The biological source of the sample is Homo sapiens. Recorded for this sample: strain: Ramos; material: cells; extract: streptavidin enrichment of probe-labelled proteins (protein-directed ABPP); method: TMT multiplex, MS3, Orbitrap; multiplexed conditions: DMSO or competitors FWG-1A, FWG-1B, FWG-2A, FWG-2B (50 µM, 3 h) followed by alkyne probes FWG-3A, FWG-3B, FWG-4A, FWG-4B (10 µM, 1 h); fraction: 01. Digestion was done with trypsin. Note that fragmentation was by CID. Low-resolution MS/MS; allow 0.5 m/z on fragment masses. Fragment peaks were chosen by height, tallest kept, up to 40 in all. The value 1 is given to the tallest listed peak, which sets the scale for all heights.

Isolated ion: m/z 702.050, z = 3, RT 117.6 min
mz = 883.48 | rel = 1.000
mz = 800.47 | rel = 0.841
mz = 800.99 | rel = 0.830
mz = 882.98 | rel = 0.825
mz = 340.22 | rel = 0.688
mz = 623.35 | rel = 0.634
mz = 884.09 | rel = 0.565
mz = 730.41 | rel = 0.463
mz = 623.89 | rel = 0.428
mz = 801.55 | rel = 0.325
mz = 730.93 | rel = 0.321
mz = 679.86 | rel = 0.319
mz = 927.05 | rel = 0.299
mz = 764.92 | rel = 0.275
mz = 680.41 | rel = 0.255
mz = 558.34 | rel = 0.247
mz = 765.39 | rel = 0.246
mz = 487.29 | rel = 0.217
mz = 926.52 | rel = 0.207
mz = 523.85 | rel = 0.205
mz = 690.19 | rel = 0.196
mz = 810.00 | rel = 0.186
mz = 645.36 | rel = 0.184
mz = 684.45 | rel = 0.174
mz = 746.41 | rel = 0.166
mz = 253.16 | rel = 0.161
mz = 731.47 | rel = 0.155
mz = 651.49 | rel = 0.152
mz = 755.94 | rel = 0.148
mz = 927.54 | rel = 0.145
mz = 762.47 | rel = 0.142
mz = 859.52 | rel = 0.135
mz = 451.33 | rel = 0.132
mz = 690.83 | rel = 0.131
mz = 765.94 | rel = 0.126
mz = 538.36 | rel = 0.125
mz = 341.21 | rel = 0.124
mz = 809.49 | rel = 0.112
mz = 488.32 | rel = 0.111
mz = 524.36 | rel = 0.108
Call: [TMTpro]-SLTGVVNAQALTSAFSPH, probability 0.99
Modified residues: a TMTpro tag on the N-terminus
Calculated monoisotopic mass: 2103.1285 Da
Intensity explained: 46%
Bond coverage: 9 of 17
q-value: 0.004
Protein match: D-3-phosphoglycerate dehydrogenase (PHGDH, O43175)
Location: 311-328
Taxon: Homo sapiens
Neutral mass: 2103.128 Da
Fragment annotation:
m/z 253.16: y2
m/z 340.22: y3
m/z 487.29: y4
m/z 558.34: y5
m/z 645.36: y6
m/z 746.41: y7
m/z 859.52: y8
m/z 800.47: y16++
m/z 762.47: b5
m/z 623.35: b10++
m/z 679.86: b11++
m/z 730.41: b12++
m/z 809.49: b14++
m/z 883.48: b15++
m/z 926.52: b16++